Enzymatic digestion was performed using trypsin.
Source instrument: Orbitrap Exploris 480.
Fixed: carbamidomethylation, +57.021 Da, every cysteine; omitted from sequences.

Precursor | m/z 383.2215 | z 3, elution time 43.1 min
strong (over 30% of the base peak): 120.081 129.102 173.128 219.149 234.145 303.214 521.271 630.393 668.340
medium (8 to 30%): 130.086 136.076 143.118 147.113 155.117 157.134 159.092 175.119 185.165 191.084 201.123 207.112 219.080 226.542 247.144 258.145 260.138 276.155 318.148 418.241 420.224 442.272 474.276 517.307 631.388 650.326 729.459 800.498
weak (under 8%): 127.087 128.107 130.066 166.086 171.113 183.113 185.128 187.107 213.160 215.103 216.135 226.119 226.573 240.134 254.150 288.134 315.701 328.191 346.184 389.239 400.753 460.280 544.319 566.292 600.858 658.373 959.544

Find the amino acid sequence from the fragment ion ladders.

The precursor is at m/z 383.2215, its charge is 3+, and its neutral mass is 1146.643 Da.

From the C-terminus, the y series, with water plus one proton (19.018) as its origin:
y1 175.119: +156.101 = R
y2 303.214: +128.095 = K
y3 418.241: +115.027 = D
y4 517.307: +99.066 = V
y5 630.393: +113.086 = L/I
y6 729.459: +99.066 = V
y7 800.498: +71.039 = A
Last y -> MH+ (whole peptide): 347.15 = a gap that this step does not resolve

What the steps support is [347.15 Da]AVLVDKR; they leave the rest open. Read L as L or I.

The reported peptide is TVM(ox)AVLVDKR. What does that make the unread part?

TVM(ox) weighs 347.151, for the gap of 347.15.
Calculated mass 1146.643 Da; observed 1146.643 Da.

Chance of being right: 0.99
Assignments: a2+ = 173.128, y1+ = 175.119, b2-H2O+ = 183.113, b2+ = 201.123, y2+ = 303.214, y5++ = 315.701, internal VM(ox)A = 318.148, y7++ = 400.753, y3+ = 418.241, y8-CH4SO++ = 442.272, y8++ = 474.276, y4+ = 517.307, y5+ = 630.393, y6+ = 729.459, y7+ = 800.498